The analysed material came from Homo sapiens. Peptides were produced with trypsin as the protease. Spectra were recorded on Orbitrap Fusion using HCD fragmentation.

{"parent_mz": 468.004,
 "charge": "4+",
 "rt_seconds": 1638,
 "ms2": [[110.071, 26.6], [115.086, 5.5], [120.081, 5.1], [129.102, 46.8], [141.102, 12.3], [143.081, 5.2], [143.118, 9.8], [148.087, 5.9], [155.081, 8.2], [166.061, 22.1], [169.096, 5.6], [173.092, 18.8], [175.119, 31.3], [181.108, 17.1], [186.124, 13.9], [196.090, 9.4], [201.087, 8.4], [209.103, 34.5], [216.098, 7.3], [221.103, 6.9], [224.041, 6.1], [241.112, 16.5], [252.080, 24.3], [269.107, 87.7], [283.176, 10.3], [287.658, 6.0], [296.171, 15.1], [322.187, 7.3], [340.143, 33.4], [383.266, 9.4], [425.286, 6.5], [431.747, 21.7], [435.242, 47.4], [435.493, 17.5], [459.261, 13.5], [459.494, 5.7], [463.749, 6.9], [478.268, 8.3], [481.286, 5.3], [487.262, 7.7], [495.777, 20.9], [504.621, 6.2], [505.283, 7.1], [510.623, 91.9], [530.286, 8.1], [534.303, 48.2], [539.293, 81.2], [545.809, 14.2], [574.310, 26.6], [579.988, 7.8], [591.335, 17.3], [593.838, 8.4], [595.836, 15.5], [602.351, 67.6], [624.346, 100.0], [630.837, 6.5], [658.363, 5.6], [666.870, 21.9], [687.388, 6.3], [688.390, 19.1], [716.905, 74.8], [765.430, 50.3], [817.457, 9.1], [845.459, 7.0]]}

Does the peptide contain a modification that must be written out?
No, nothing to report.

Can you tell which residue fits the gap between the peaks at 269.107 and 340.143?
With a residue mass of 71.037, alanine (A) matches the gap of 71.036.

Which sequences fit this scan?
{"MHAPGKGLSQSALPYRR": "almost certain"}

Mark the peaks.
y11^2 = 624.35, y14^3 = 510.62, b2 = 269.11, y9^2 = 539.29, y13^2 = 716.91, y14^2 = 765.43, y15^3 = 534.30, y16^4 = 435.24, internal HA = 209.10, b3 = 340.14, y1 = 175.12, imm(H) = 110.07, y4-NH3 = 574.31, y7^2 = 431.75, y8^2 = 495.78, y12^2 = 688.39, y16^4+i = 435.49, y4 = 591.34, internal HA-CO = 181.11, a2 = 241.11, y10^2 = 595.84, y4^2 = 296.17, internal GK = 186.12, y12^3 = 459.26, internal AP-CO = 141.10, internal PGK = 283.18, y13^3 = 478.27, internal PG = 155.08, y9-H2O^2 = 530.29, y16^3 = 579.99, y8-NH3^2 = 487.26, internal SQ = 216.10, y7-NH3 = 845.46, p-NH3^4 = 463.75, y5-NH3 = 687.39, y4-NH3^2 = 287.66, internal AP = 169.10